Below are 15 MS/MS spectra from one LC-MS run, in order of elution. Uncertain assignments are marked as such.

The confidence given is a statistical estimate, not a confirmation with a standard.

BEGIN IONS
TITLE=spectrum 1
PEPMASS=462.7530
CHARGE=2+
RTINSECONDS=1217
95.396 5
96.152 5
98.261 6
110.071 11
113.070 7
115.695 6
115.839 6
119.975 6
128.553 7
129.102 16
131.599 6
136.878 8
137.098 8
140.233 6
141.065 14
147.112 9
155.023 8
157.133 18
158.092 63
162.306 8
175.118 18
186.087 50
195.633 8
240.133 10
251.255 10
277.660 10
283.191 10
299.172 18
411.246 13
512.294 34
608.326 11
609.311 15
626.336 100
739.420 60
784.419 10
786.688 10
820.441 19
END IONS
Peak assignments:
626.336 → y5
158.092 → a2
739.420 → y6
186.087 → b2
512.294 → y4
175.118 → y1
299.172 → b3
609.311 → y5-NH3
411.246 → y3
110.071 → imm. H
608.326 → y5-H2O
Putative peptide: NAINTHVR
Confidence: 99%
Also possible: none close
Modified residues: none
Calculated monoisotopic mass: 923.4937 Da

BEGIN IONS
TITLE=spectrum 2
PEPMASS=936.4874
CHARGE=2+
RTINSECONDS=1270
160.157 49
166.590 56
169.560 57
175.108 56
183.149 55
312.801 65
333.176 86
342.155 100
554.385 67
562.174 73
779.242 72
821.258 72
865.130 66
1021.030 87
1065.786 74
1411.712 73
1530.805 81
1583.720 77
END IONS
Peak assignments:
342.155 → b3
333.176 → y3
1530.805 → y14
1411.712 → b13
Putative peptide: GFHSNDTRVVVAQKGEK
Confidence: 60%
Also possible: none close

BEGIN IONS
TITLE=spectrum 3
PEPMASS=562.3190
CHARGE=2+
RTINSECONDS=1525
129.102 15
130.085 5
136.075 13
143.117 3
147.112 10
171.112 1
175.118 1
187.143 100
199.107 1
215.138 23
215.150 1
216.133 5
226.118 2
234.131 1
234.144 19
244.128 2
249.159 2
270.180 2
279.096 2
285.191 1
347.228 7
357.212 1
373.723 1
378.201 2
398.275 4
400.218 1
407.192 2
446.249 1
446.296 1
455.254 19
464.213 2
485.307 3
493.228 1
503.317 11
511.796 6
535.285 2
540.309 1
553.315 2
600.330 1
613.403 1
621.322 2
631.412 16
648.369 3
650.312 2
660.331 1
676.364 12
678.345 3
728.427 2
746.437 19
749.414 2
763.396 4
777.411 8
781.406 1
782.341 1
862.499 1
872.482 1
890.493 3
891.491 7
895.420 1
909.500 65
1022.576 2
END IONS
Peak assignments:
187.143 → a2
909.500 → y8
215.138 → b2
455.254 → y8²⁺
234.144 → y2
746.437 → y7
631.412 → y6
129.102 → y1-H2O
136.075 → imm. Y
503.317 → y5
147.112 → y1
777.411 → b7
891.491 → y8-H2O
347.228 → y3
511.796 → y9²⁺
130.085 → y1-NH3
216.133 → y2-H2O
398.275 → internal KGVI
890.493 → b8
485.307 → y5-H2O
678.345 → b6
553.315 → prec-H2O²⁺
378.201 → b3
407.192 → internal YDK
728.427 → y7-H2O
244.128 → internal DK
749.414 → a7
464.213 → internal YDKG
1022.576 → y9
279.096 → internal YD
270.180 → internal GVI
621.322 → b5
446.296 → y4
357.212 → internal GVIS
400.218 → internal DKGV
493.228 → b4
660.331 → b6-H2O
613.403 → y6-H2O
446.249 → y8-H2O²⁺
285.191 → internal KGV
862.499 → a8
872.482 → b8-H2O
373.723 → y7²⁺
Putative peptide: TLYDKGVISK
Confidence: 99%
Also possible: none close
Modified residues: none
Calculated monoisotopic mass: 1122.6285 Da

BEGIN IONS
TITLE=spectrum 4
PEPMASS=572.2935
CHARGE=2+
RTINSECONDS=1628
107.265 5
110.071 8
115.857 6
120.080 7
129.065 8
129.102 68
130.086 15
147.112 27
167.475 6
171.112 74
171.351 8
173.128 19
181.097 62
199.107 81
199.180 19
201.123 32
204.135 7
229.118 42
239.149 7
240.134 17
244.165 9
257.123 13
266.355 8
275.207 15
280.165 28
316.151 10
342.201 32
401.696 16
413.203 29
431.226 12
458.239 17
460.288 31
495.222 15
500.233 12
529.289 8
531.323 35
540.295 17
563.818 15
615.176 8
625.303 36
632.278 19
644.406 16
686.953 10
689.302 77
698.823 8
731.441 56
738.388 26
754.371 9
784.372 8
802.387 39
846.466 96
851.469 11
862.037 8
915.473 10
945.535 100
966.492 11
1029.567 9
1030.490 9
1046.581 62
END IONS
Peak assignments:
689.302 → y7
129.102 → y1-H2O
229.118 → b2
802.387 → y8
625.303 → y7-CH4SO
201.123 → a2
342.201 → b3
147.112 → y1
738.388 → y8-CH4SO
632.278 → y6
540.295 → prec-CH4SO²⁺
458.239 → y9²⁺
401.696 → y8²⁺
495.222 → y5
130.086 → y1-NH3
431.226 → y5-CH4SO
851.469 → y9-CH4SO
966.492 → y10-CH4SO
915.473 → y9
1030.490 → y10
784.372 → y8-H2O
110.071 → imm. H
204.135 → y2
Putative peptide: IDILGHSM(+15.99)GGK
Confidence: 99%
Also possible: none close
Modified residues: oxidation on M8
Calculated monoisotopic mass: 1142.5754 Da

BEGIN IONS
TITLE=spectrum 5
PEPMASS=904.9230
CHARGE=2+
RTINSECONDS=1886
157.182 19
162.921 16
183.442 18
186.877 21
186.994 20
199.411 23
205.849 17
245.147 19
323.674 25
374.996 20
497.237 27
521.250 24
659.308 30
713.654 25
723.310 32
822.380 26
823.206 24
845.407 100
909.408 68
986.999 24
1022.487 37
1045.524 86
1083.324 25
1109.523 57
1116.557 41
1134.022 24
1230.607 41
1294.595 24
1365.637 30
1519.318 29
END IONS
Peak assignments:
845.407 → y8-CH4SO
1045.524 → y10-CH4SO
909.408 → y8
1109.523 → y10
1116.557 → y11-CH4SO
1230.607 → y12-CH4SO
1022.487 → y9
723.310 → y6
1365.637 → y13
659.308 → y6-CH4SO
497.237 → b6-H2O
822.380 → y7
1294.595 → y12
521.250 → y4
Putative peptide: ADIGSANASISVSDAQM(+15.99)R
Confidence: 90%
Also possible: none close
Modified residues: oxidation on M17
Calculated monoisotopic mass: 1807.8370 Da

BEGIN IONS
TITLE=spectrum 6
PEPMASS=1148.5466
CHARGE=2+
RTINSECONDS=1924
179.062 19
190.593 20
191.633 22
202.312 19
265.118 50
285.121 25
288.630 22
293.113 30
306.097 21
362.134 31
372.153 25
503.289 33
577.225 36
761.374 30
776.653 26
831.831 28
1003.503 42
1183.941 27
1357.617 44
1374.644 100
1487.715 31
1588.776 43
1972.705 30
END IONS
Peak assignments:
1374.644 → y11
265.118 → a2
1357.617 → y11-NH3
1588.776 → y13
1003.503 → y8
577.225 → b6-H2O
503.289 → y4
1487.715 → y12
362.134 → b3-H2O
761.374 → y6
293.113 → b2
372.153 → internal NQE
Putative peptide: EYSTGGITINQEELEENKNK
Confidence: 90%
Also possible: none close
Modified residues: none
Calculated monoisotopic mass: 2295.0866 Da

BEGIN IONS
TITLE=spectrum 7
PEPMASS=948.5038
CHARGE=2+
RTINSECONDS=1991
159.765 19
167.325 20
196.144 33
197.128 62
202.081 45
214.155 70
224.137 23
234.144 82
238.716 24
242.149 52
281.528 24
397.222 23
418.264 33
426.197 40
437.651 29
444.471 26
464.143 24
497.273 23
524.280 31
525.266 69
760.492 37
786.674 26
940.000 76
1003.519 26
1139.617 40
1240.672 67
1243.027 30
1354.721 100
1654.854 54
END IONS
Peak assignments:
1354.721 → y12
234.144 → y2
940.000 → prec-NH3²⁺
214.155 → a2
525.266 → b5-NH3
1240.672 → y11
1654.854 → y15
242.149 → b2
202.081 → internal SN
426.197 → b4-NH3
1139.617 → y10
760.492 → y7
418.264 → y4
524.280 → b5-H2O
224.137 → b2-H2O
Putative peptide: QLSNVNTDTYKTLALSK
Confidence: 90%
Also possible: none close
Modified residues: none
Calculated monoisotopic mass: 1895.0000 Da

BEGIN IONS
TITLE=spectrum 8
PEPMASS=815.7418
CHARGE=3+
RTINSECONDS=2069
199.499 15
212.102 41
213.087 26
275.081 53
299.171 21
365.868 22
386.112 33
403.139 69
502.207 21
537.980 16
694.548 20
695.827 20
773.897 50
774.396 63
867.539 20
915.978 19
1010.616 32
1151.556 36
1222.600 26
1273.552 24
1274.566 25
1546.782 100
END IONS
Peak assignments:
1546.782 → y13
403.139 → b3
774.396 → y13²⁺ 13C
275.081 → b2
773.897 → y13²⁺
212.102 → internal PN
386.112 → b3-NH3
1222.600 → y10
299.171 → internal LAN
502.207 → b4
915.978 → y16²⁺
Putative peptide: C(+57.02)NQVLANVPNIAFQNEDDKKK
Confidence: 90%
Also possible: none close
Modified residues: carbamidomethylation on C1
Calculated monoisotopic mass: 2444.2118 Da

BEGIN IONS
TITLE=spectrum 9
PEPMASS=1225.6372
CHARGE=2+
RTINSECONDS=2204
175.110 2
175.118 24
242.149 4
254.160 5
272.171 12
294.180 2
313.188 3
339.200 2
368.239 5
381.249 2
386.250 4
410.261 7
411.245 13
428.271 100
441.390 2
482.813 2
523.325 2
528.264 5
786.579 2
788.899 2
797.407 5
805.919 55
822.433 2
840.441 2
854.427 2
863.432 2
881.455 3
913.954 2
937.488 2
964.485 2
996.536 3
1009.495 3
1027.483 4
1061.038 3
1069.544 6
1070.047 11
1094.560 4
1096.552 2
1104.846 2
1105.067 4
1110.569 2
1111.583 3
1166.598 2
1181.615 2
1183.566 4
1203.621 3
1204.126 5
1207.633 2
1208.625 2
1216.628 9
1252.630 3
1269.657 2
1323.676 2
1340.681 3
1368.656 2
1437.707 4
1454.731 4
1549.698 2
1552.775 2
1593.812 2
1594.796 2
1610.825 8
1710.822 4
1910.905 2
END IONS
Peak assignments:
428.271 → y3
805.919 → y16²⁺
175.118 → y1
411.245 → y3-NH3
1070.047 → y21²⁺ 13C
1216.628 → prec-H2O²⁺
1610.825 → y16
410.261 → y3-H2O
1069.544 → y21²⁺
528.264 → internal PLTTD
254.160 → internal PR
797.407 → y16-NH3²⁺
242.149 → b3
1454.731 → y14
1437.707 → y14-NH3
1094.560 → y10-NH3
1105.067 → y22²⁺
1061.038 → y21-NH3²⁺
996.536 → b11
1252.630 → y12-NH3
1111.583 → y10
313.188 → b4
1340.681 → y13
881.455 → y7-NH3
840.441 → b9
1552.775 → b18
1269.657 → y12
1323.676 → y13-NH3
1181.615 → b13
523.325 → b6
1096.552 → y22-NH3²⁺
863.432 → y17²⁺
1593.812 → y16-NH3
1110.569 → b12
1910.905 → y19-NH3
339.200 → internal GIAP
964.485 → y19²⁺
854.427 → y17-H2O²⁺
822.433 → b9-H2O
913.954 → y18²⁺
Putative peptide: AGIAPLTTDGVNASAGGVQINDPRR
Confidence: 99%
Also possible: none close
Modified residues: none
Calculated monoisotopic mass: 2449.2673 Da

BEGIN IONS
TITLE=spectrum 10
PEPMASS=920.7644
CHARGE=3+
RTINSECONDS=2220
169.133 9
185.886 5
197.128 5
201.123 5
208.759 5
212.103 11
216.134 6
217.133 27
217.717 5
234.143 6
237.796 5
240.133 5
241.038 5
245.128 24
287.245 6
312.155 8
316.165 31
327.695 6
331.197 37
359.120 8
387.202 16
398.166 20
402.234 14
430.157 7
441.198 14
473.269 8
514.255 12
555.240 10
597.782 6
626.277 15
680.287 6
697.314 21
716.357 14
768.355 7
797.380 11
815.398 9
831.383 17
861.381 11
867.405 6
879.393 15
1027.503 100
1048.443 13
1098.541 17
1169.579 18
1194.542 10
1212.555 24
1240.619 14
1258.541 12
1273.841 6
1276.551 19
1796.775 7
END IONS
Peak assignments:
1027.503 → y10
331.197 → y3
316.165 → internal PFA
217.133 → internal PF-CO
1212.555 → b11-CH4SO
245.128 → internal PF
398.166 → internal DPNA
1276.551 → b11
1169.579 → y12
1098.541 → y11
831.383 → y8
387.202 → internal PFAA
626.277 → internal PVDENA
879.393 → b7
1240.619 → y13
441.198 → internal PVDE
716.357 → y7
402.234 → y4
1258.541 → b11-H2O
514.255 → y10²⁺
212.103 → internal PN
861.381 → b7-H2O
555.240 → internal PVDEN
815.398 → b7-CH4SO
169.133 → internal PV-CO
312.155 → internal PVD
473.269 → y5
359.120 → internal DEN
430.157 → internal DENA
216.134 → y2-H2O
234.143 → y2
201.123 → a2
197.128 → internal PV
240.133 → internal AAP
Putative peptide: EVKLM(+15.99)M(+15.99)DPNADPFAAAPVDENAAPSK
Confidence: 90%
Also possible: none close
Modified residues: oxidation on M5 and oxidation on M6
Calculated monoisotopic mass: 2759.2782 Da

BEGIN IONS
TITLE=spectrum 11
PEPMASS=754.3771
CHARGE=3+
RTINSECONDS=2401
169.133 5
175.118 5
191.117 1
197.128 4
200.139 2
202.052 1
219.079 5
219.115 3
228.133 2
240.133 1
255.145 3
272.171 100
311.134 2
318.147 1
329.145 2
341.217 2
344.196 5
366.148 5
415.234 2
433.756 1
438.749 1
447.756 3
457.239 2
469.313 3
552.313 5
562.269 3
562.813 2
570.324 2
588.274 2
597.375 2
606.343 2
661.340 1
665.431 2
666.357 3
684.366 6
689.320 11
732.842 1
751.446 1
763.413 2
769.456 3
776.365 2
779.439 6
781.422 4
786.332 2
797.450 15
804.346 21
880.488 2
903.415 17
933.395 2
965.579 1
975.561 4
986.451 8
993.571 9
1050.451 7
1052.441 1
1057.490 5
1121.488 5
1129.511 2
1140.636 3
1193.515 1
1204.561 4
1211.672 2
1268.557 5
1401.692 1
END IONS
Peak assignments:
272.171 → y2
804.346 → y7
903.415 → y8
797.450 → b7
689.320 → y6
993.571 → b9
986.451 → y9-CH4SO
1050.451 → y9
779.439 → b7-H2O
684.366 → b6
169.133 → internal PV-CO
1121.488 → y10
344.196 → internal PVF
175.118 → y1
1268.557 → y11
1057.490 → y10-CH4SO
366.148 → internal FAM(+15.99)
552.313 → b5-H2O
219.079 → internal AM(+15.99)
975.561 → b9-H2O
197.128 → internal PV
1204.561 → y11-CH4SO
219.115 → internal FA
562.269 → internal PVFAM(+15.99)
1140.636 → b10
469.313 → internal KLNI
666.357 → b6-H2O
255.145 → y2-NH3
447.756 → b8²⁺
769.456 → a7
570.324 → b5
415.234 → internal PVFA
311.134 → b3-H2O
1211.672 → b11
200.139 → internal LN-CO
228.133 → internal LN
588.274 → y5
606.343 → b11²⁺
786.332 → y7-H2O
457.239 → b4
329.145 → b3
341.217 → internal LNI
661.340 → internal PVFAM(+15.99)V
438.749 → b8-H2O²⁺
732.842 → y13²⁺
965.579 → a9
318.147 → internal AM(+15.99)V
191.117 → internal FA-CO
Putative peptide: EAQKLNIPVFAM(+15.99)VDTNSDPR
Confidence: 99%
Also possible: none close
Modified residues: oxidation on M12
Calculated monoisotopic mass: 2260.1158 Da

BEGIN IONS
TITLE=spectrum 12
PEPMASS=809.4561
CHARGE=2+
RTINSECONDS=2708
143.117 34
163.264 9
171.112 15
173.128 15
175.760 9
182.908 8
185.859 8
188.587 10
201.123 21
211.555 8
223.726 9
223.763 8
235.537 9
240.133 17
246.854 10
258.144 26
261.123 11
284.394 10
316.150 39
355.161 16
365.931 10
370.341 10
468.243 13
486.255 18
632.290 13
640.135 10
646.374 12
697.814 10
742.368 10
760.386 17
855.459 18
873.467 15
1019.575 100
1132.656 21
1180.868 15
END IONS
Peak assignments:
1019.575 → y8
316.150 → internal SLD
143.117 → a2
258.144 → b3
201.123 → internal IS
1132.656 → y9
486.255 → b5
240.133 → b3-H2O
760.386 → internal PYLEEK
171.112 → b2
173.128 → internal IS-CO
468.243 → b5-H2O
632.290 → internal PYLEE
646.374 → y5
261.123 → internal PY
Putative peptide: GISLDIPYLEEKLK
Confidence: 90%
Also possible: none close
Modified residues: none
Calculated monoisotopic mass: 1616.9025 Da

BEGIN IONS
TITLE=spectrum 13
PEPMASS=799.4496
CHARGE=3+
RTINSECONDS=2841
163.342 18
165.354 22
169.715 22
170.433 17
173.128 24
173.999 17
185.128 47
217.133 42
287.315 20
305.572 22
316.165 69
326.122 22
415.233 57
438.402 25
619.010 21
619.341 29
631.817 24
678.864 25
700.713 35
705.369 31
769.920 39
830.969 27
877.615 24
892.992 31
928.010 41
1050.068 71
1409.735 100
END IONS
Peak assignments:
1409.735 → y12
1050.068 → y18²⁺
316.165 → internal PFA
415.233 → internal PFAV
185.128 → b2
928.010 → y16²⁺
705.369 → y12²⁺
Putative peptide: LAIPFAVFKPTGLGRFELYEK
Confidence: 60%
Also possible: none close

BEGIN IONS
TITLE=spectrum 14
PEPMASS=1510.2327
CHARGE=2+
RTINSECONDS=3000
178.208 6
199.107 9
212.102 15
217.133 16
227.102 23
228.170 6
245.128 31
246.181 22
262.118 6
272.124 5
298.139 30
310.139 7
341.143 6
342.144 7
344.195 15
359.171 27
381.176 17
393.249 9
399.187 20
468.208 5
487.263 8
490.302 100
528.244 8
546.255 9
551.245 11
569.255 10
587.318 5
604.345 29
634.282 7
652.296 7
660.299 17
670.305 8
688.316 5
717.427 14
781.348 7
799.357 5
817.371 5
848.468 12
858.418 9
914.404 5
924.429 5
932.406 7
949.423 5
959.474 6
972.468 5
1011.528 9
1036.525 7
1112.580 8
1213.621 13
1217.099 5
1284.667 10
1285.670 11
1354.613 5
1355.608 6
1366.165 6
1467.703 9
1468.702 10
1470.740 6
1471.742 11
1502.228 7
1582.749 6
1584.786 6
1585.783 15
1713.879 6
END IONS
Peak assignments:
490.302 → y4
298.139 → internal PEA
604.345 → y5
359.171 → internal FNP
246.181 → y2
399.187 → internal TPEA
660.299 → internal PEATFN
344.195 → internal PFV
717.427 → y6
1213.621 → y10
848.468 → y7
1285.670 → y11 13C
1284.667 → y11
569.255 → b6-H2O
1011.528 → y8
393.249 → y3
546.255 → internal PEATF
670.305 → b7-H2O
1112.580 → y9
487.263 → internal PNFK
932.406 → b9-NH3
1584.786 → y13
228.170 → y2-H2O
1470.740 → y12
817.371 → b8-H2O
272.124 → b3-H2O
688.316 → b7
949.423 → b9
1217.099 → y20²⁺
587.318 → y5-NH3
Putative peptide: TSTPEATFNPNFKNWATTYMINPFVK
Confidence: 99%
Also possible: none close
Modified residues: none
Calculated monoisotopic mass: 3018.4586 Da

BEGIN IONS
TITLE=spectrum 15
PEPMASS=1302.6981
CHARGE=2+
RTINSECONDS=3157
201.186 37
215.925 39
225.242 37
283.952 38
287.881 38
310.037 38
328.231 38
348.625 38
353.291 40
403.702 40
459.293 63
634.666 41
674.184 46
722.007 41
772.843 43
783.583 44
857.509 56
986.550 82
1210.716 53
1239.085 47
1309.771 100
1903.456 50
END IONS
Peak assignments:
1309.771 → y13
986.550 → y10
459.293 → y5
857.509 → y9
Putative peptide: TKVLYC(+57.02)ETVSNPLLEVADIAGLAK
Confidence: 60%
Also possible: none close

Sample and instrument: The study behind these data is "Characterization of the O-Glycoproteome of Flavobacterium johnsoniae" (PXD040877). Organism: Flavobacterium johnsoniae UW101. Experimental condition: strain: UW101; extract: SDS-PAGE gel bands, trypsin digest. Digestion was done with trypsin. Note that the instrument was Orbitrap Fusion Lumos.